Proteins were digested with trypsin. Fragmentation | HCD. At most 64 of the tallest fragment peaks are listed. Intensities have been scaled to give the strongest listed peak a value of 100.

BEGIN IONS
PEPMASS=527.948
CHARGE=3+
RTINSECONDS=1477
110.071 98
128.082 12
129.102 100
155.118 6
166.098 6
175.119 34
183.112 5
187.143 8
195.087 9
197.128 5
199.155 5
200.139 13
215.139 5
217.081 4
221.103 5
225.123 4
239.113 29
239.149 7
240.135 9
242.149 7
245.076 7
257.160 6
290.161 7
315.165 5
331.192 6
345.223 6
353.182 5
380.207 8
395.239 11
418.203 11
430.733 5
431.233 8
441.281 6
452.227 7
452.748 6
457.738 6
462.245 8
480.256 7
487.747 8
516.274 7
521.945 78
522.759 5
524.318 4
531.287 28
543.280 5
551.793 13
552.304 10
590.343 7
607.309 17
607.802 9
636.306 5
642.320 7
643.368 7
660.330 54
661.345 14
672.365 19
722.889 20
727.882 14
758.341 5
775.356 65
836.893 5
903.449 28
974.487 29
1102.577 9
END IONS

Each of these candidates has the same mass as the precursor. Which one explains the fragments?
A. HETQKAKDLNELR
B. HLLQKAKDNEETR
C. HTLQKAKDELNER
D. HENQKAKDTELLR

C
Matches (b and y ions) = 4 for A, 2 for B, 15 for C and 2 for D.

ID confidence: near certain
Peak assignments: y1 = 175.119 | y3 = 418.203 | y4 = 531.287 | y5 = 660.330 | y6 = 775.356 | y7 = 903.449 | y7(2+) = 452.227 | y8 = 974.487 | y8(2+) = 487.747 | y9 = 1102.577 | y9(2+) = 551.793 | y11(2+) = 672.365 | y12(2+) = 722.889 | b2 = 239.113 | b4 = 480.256 | y5-H2O = 642.320 | y9-NH3(2+) = 543.280 | y10-NH3(2+) = 607.309 | b2-H2O = 221.103 | b4-H2O = 462.245 | b5-H2O = 590.343 | b6-H2O(2+) = 331.192 | b7-H2O(2+) = 395.239 | b8-H2O(2+) = 452.748 | precursor-H2O(3+) = 521.945 | internal TL-CO = 187.143 | internal TL-H2O = 197.128 | internal KA = 200.139 | internal TL = 215.139 | internal DE-CO = 217.081 | internal LQ = 242.149 | internal DE = 245.076 | internal QK = 257.160 | internal AKD = 315.165 | internal LQKA = 441.281 | immonium H = 110.071